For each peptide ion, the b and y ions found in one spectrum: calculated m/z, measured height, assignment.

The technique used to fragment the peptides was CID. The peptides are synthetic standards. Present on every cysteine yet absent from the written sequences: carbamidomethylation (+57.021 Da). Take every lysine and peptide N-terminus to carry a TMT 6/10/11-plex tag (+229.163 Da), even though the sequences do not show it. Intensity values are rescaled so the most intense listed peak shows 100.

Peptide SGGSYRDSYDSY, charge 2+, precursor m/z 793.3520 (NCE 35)
[317.202, 1%] = b1,
[419.224, 3%] = b6^2,
[431.245, 1%] = b3,
[476.738, 16%] = b7^2,
[518.277, 2%] = b4,
[520.254, 2%] = b8^2,
[601.786, 3%] = b9^2,
[659.299, 100%] = b10^2,
[681.341, 3%] = b5,
[702.815, 8%] = b11^2,
[952.469, 2%] = b7,
[1269.502, 2%] = y11

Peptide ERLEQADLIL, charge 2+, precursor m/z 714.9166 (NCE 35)
[245.186, 1%] = y2,
[443.253, 2%] = b5^2,
[478.772, 2%] = b6^2,
[535.814, 2%] = y9^2,
[536.285, 100%] = b7^2,
[592.827, 84%] = b8^2,
[649.369, 93%] = b9^2,
[757.441, 3%] = b4,
[885.499, 1%] = b5,
[956.536, 1%] = b6,
[1070.620, 1%] = y9,
[1071.563, 4%] = b7,
[1184.647, 11%] = b8

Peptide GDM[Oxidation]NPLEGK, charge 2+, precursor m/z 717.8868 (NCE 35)
[287.192, 4%] = b1,
[376.276, 10%] = y1,
[402.219, 80%] = b2,
[433.297, 100%] = y2,
[549.254, 6%] = b3,
[562.340, 19%] = y3,
[663.297, 32%] = b4,
[675.424, 5%] = y4,
[760.350, 3%] = b5,
[772.477, 66%] = y5,
[873.434, 11%] = b6,
[886.520, 18%] = y6,
[1002.476, 54%] = b7,
[1033.555, 37%] = y7,
[1059.498, 5%] = b8,
[1148.582, 3%] = y8